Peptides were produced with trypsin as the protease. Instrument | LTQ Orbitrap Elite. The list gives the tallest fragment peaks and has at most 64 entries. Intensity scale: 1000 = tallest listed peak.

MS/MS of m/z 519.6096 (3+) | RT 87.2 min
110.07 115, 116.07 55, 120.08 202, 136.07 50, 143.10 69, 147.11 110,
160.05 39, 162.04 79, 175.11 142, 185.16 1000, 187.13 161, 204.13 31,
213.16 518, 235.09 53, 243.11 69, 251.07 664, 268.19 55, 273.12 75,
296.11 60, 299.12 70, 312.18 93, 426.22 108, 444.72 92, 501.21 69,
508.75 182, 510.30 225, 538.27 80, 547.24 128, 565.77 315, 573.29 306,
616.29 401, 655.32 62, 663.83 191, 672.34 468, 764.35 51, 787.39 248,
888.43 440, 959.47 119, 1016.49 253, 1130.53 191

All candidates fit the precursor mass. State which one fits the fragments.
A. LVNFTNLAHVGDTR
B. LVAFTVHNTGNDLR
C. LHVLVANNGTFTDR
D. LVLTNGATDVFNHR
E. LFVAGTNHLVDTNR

Choice D (LVLTNGATDVFNHR). Ion matches (b and y): 1 for A, 1 for B, 0 for C, 13 for D and 0 for E.

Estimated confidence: 0.99
Peak identities:
- 110.07: imm. H
- 120.08: imm. F
- 185.16: a2
- 213.16: b2
- 273.12: internal TNG
- 312.18: y2
- 426.22: y3
- 444.72: y7 2+
- 508.75: y9 2+
- 565.77: y10 2+
- 573.29: y4
- 616.29: y11 2+
- 663.83: y12-H2O 2+
- 787.39: y6
- 888.43: y7
- 959.47: y8
- 1016.49: y9
- 1130.53: y10